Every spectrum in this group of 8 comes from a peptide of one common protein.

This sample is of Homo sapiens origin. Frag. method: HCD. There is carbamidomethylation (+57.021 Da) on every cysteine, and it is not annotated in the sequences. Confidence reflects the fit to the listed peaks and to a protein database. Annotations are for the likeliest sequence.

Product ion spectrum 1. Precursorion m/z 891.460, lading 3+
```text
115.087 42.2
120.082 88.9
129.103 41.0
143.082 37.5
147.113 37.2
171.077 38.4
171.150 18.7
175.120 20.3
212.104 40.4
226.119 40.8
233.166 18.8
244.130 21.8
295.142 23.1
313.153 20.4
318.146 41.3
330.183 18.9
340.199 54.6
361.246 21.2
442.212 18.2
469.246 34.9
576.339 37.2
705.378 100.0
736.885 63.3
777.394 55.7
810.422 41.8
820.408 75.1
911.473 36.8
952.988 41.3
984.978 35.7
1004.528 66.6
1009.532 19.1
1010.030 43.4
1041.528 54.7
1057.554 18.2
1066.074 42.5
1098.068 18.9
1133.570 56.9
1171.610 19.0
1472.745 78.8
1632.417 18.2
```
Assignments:
  147.113 y1
  361.246 y3
  576.339 y5
  705.378 y6
  820.408 y7
  1004.528 y9
  1133.570 y10
  736.885 y13^2
  810.422 y14^2
  911.473 y16^2
  984.978 y17^2
  1041.528 y18^2
  1098.068 y19^2
  1171.610 y20^2
  143.082 b2
  244.130 b3
  129.103 y1-H2O
  952.988 y17-CH4SO^2
  1009.532 y18-CH4SO^2
  1066.074 y19-CH4SO^2
  226.119 b3-H2O
  313.153 b4-H2O
  115.087 a2
  212.104 int(PN)
  340.199 int(PNK)
  120.082 immonium F
  1010.030 y18-CH4SO^2 M+1
Assignment: AATSFILM(+15.99)TTFPNKELADESQTLK
Conf.: secure
Runners-up: none in contention

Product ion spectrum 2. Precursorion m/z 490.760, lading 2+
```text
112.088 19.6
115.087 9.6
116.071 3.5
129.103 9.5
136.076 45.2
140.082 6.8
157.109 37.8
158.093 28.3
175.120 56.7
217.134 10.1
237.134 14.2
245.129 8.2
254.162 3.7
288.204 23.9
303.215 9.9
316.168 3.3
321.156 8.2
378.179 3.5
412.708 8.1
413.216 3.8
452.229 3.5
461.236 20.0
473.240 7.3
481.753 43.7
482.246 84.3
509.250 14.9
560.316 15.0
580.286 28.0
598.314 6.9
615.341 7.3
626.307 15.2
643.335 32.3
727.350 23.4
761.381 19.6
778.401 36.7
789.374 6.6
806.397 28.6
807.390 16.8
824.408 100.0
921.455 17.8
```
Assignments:
  175.120 y1
  452.229 y4
  509.250 y5
  580.286 y6
  727.350 y7
  824.408 y8
  412.708 y8^2
  254.162 b2
  643.335 b7
  806.397 b8
  157.109 y1-H2O
  158.093 y1-NH3
  321.156 y2-NH3
  378.179 y3-NH3
  237.134 b2-NH3
  626.307 b7-NH3
  789.374 b8-NH3
  615.341 a7
  778.401 a8
  481.753 prec-H2O^2
  482.246 prec-NH3^2
  217.134 int(PF-CO)
  245.129 int(PF)
  316.168 int(PFA)
  112.088 immonium R-NH3
  136.076 immonium Y
Assignment: RPFAGGGYR
Conf.: secure
Runners-up: none in contention

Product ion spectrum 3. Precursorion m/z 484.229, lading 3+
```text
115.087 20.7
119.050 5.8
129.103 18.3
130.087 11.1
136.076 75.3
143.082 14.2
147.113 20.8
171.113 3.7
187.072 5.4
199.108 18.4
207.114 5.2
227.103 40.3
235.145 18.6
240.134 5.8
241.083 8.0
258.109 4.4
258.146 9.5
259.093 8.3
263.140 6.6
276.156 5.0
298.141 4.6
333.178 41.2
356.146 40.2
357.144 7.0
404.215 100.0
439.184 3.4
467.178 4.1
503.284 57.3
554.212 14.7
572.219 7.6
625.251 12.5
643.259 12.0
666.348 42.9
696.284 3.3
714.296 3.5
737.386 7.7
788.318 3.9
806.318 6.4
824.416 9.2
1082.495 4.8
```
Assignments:
  147.113 y1
  276.156 y2
  333.178 y3
  404.215 y4
  503.284 y5
  666.348 y6
  737.386 y7
  824.416 y8
  1082.495 y10
  143.082 b2
  240.134 b3
  714.296 b7
  129.103 y1-H2O
  130.087 y1-NH3
  258.146 y2-H2O
  696.284 b7-H2O
  115.087 a2
  171.113 int(VA)
  187.072 int(GE)
  199.108 int(PE-CO)
  227.103 int(PE)
  235.145 int(YV-CO)
  241.083 int(EE-H2O)
  258.109 int(AGE)
  259.093 int(EE)
  263.140 int(YV)
  298.141 int(APE)
  356.146 int(PEE)
  572.219 int(PEEES)
  643.259 int(PEEESA)
  136.076 immonium Y
Assignment: AAPEEESAYVAGEK
Conf.: secure
Runners-up: none in contention

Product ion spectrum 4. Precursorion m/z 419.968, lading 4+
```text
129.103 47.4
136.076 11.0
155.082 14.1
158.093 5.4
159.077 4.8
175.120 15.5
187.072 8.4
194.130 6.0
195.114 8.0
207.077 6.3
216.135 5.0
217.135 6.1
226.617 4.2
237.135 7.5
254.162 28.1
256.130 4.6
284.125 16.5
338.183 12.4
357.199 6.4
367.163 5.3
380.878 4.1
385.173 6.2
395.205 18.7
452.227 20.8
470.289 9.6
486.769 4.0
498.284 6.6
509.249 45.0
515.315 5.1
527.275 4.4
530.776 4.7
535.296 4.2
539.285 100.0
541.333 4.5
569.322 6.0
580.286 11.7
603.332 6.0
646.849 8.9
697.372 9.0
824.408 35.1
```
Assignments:
  175.120 y1
  338.183 y2
  395.205 y3
  452.227 y4
  226.617 y4^2
  509.249 y5
  580.286 y6
  824.408 y8
  539.285 y10^2
  603.332 y11^2
  646.849 y12^2
  697.372 y13^2
  527.275 y15^3
  155.082 b2
  284.125 b3
  385.173 b4
  158.093 y1-NH3
  530.776 y10-NH3^2
  367.163 b4-H2O
  256.130 a3
  159.077 int(GE-CO)
  187.072 int(GE)
  216.135 int(SK)
  254.162 int(PR)
  498.284 int(PRPF)
  569.322 int(PRPFA)
  136.076 immonium Y
Assignment: PGETSKPRPFAGGGYR
Conf.: secure
Runners-up: none in contention

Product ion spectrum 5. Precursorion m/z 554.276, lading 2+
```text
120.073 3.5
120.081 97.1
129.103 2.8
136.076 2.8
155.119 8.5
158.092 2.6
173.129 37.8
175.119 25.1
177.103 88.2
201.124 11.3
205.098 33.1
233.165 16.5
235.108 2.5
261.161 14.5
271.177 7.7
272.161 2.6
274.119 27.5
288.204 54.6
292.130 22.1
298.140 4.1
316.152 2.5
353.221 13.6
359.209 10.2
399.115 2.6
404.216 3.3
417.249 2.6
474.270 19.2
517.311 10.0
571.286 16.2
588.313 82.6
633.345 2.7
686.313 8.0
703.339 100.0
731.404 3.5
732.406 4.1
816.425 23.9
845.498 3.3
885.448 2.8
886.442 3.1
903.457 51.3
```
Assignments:
  175.119 y1
  288.204 y2
  417.249 y3
  474.270 y4
  588.313 y5
  703.339 y6
  816.425 y7
  903.457 y8
  205.098 b2
  292.130 b3
  158.092 y1-NH3
  271.177 y2-NH3
  571.286 y5-NH3
  686.313 y6-NH3
  885.448 y8-H2O
  274.119 b3-H2O
  177.103 a2
  173.129 int(SL-CO)
  201.124 int(SL)
  235.108 int(FS)
  298.140 int(SLD-H2O)
  316.152 int(SLD)
  120.081 immonium F
Assignment: GFSLDNGELR
Conf.: secure
Runners-up: none in contention

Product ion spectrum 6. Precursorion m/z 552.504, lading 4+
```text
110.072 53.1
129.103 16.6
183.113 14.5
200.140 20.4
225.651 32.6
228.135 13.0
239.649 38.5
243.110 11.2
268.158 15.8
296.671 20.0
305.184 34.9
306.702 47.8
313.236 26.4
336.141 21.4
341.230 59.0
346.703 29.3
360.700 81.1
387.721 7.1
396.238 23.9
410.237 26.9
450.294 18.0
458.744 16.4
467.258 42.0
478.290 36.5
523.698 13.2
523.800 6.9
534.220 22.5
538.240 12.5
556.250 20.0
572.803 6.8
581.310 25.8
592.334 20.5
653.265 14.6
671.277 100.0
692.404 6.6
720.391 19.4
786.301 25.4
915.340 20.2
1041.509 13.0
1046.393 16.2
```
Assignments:
  534.220 y4
  671.277 y5
  336.141 y5^2
  786.301 y6
  915.340 y7
  1046.393 y8
  523.698 y8^2
  341.230 b3
  478.290 b4
  239.649 b4^2
  268.158 b5^2
  592.334 b6
  296.671 b6^2
  720.391 b7
  360.700 b7^2
  410.237 b8^2
  467.258 b9^2
  523.800 b10^2
  581.310 b11^2
  653.265 y5-H2O
  458.744 b9-NH3^2
  572.803 b11-NH3^2
  313.236 a3
  450.294 a4
  200.140 int(QV-CO)
  228.135 int(QV)
  243.110 int(GGQ)
  538.240 int(EDHR)
  110.072 immonium H
Assignment: RLAHGGQVNLDMEDHRDED
Conf.: secure
Runners-up: none in contention

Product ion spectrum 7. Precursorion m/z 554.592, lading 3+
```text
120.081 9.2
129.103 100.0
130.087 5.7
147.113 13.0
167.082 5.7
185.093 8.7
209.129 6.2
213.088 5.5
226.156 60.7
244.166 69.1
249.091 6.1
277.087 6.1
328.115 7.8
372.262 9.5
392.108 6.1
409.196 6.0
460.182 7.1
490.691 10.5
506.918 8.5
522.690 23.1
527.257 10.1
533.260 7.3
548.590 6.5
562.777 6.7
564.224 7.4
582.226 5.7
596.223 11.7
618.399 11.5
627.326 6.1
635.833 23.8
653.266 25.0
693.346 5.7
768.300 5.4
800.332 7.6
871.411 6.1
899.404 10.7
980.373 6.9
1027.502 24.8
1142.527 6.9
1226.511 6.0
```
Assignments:
  147.113 y1
  244.166 y2
  372.262 y3
  618.399 y5
  635.833 y10^2
  693.346 y11^2
  277.087 b2
  522.690 b8^2
  596.223 b9^2
  129.103 y1-H2O
  130.087 y1-NH3
  226.156 y2-H2O
  627.326 y10-NH3^2
  213.088 b2-CH4SO
  328.115 b3-CH4SO
  980.373 b8-CH4SO
  1226.511 b10-CH4SO
  249.091 a2
  533.260 prec-CH4SO^3
  548.590 prec-H2O^3
  409.196 int(DHR)
  120.081 immonium F
Assignment: M(+15.99)EDHRDEDFVKPK
Conf.: secure
Runners-up: none in contention

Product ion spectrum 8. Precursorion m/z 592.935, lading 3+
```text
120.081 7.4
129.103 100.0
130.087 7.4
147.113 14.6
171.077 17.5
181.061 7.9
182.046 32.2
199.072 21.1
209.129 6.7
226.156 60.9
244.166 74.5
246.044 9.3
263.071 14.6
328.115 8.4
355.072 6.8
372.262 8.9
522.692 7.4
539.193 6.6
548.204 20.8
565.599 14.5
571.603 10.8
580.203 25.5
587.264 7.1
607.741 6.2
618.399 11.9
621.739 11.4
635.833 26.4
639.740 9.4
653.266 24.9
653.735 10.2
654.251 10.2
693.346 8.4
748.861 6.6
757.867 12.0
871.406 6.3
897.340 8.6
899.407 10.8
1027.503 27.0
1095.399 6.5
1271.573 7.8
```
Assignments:
  147.113 y1
  244.166 y2
  372.262 y3
  618.399 y5
  635.833 y10^2
  693.346 y11^2
  757.867 y12^2
  263.071 b2
  522.692 b8^2
  580.203 b9^2
  653.735 b10^2
  129.103 y1-H2O
  130.087 y1-NH3
  226.156 y2-H2O
  748.861 y12-H2O^2
  199.072 b2-CH4SO
  328.115 b3-CH4SO
  1095.399 b9-CH4SO
  571.603 prec-CH4SO^3
  587.264 prec-NH3^3
  120.081 immonium F
Assignment: DM(+15.99)EDHRDEDFVKPK
Conf.: secure
Runners-up: none in contention

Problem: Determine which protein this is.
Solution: NSFL1 cofactor p47 (NSFL1C, Q9UNZ2).

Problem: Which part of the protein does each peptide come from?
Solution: PGETSKPRPFAGGGYR (141-156), RPFAGGGYR (148-156), AAPEEESAYVAGEK (159-172), GFSLDNGELR (190-199), RLAHGGQVNLDMEDHRDED (224-242), DMEDHRDEDFVKPK (234-247), MEDHRDEDFVKPK (235-247), AATSFILMTTFPNKELADESQTLK (333-356).

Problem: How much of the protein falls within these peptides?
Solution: 88 of 370 residues (24%).